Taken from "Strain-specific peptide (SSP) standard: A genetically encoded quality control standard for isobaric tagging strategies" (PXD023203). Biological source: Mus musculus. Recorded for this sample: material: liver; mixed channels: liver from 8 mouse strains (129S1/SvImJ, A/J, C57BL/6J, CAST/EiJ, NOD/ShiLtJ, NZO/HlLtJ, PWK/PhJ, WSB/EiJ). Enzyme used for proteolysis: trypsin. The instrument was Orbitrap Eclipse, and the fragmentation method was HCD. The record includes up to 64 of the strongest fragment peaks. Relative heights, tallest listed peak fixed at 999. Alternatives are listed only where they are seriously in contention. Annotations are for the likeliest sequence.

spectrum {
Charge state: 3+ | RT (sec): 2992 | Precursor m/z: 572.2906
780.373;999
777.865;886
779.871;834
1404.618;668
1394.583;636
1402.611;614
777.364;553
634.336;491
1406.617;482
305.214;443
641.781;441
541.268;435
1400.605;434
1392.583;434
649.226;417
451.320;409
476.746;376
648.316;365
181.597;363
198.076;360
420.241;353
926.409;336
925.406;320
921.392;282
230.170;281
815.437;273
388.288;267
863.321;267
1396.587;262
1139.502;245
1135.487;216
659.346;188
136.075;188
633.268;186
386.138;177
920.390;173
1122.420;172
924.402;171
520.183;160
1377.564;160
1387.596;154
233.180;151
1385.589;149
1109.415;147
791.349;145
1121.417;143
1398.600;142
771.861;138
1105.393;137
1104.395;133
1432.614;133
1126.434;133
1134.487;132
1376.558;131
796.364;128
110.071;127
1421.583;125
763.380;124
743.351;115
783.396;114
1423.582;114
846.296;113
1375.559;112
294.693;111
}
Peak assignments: -
Candidate: no confident match
Observed mass: 1713.850 Da